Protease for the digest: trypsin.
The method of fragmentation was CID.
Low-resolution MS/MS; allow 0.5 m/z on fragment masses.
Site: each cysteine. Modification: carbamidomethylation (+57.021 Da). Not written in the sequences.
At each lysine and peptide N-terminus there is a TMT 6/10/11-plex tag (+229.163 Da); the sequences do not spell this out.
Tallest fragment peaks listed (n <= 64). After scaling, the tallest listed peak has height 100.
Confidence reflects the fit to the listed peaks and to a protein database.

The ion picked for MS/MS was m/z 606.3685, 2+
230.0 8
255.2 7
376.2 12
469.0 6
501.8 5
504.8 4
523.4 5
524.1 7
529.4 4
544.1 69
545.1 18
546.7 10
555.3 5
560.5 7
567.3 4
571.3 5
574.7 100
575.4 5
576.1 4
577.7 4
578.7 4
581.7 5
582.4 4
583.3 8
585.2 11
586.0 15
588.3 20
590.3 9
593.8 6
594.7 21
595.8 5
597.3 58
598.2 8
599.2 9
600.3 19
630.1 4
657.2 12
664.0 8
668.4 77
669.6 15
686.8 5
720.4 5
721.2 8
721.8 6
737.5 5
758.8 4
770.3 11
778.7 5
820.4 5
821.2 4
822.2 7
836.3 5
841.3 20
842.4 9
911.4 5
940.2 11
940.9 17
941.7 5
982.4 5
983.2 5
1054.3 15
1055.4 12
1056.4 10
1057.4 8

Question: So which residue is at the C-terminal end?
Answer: R, that is, arginine.

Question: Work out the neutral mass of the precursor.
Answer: First m/z − 1.00728, then × 2: 1210.722 Da.

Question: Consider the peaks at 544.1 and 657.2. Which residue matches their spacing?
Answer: Taking the difference yields 113.1, in agreement with leucine or isoleucine (L/I), residue mass 113.1.

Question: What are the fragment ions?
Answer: y6 at 668.4, b3 at 544.1, precursor-18^2 at 597.3, b6 at 841.3, b3 M+1 at 545.1, y6 M+1 at 669.6, b4 at 657.2, b5 at 770.3, b6 M+1 at 842.4, y8 at 911.4, y5 at 555.3

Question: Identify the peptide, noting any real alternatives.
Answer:
1. AQDLLAVPR: probable

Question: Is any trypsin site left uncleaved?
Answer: It has none.

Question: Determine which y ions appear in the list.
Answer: y5, y6 and y8.

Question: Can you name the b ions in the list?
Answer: b3, b4, b5 and b6.

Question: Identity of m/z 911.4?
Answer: It is y8 at m/z 911.4: the last 8 residues (QDLLAVPR), charge 1+.